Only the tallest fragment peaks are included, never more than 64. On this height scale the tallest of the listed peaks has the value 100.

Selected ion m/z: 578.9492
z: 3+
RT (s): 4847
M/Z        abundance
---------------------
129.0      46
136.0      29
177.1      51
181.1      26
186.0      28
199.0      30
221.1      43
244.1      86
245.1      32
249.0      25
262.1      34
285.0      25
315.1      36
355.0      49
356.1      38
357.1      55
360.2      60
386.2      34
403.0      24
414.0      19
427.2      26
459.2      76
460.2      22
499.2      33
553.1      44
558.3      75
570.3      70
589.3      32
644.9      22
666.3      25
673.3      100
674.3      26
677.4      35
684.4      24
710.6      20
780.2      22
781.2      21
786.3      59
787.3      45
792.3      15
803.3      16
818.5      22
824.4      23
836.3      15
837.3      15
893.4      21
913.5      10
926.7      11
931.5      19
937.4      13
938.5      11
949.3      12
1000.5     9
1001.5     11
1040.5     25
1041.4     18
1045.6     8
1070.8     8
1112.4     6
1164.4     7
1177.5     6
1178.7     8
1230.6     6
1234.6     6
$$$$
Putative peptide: EDAIEHFLNLYQDK 99%
Modified residues: none; Molecular formula: C78H115N19O26; Intensity explained: 32%; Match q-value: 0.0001; Neutral mass: 1733.826 Da; Stretches of unproven order: D2-A3, I4-E5, D13-K14
Assigned peaks:
673.3  b11^2
558.3  b5
129.0  y1-H2O
553.1  y4
677.4  b6-H2O
262.1  y2
589.3  y9^2
136.0  immonium Y
1040.5  y8
666.3  y5
824.4  b7-H2O
644.9  y10-H2O^2
780.2  y6
893.4  y7
710.6  y11^2
1041.4  y8 isotope
803.3  y13^2
937.4  b8-H2O
1177.5  y9

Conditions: The sample material stems from Xenopus laevis. The protein sample was treated with trypsin for digestion. Measured on Orbitrap Fusion (HCD). Expect fragment mass errors of up to 0.5 m/z.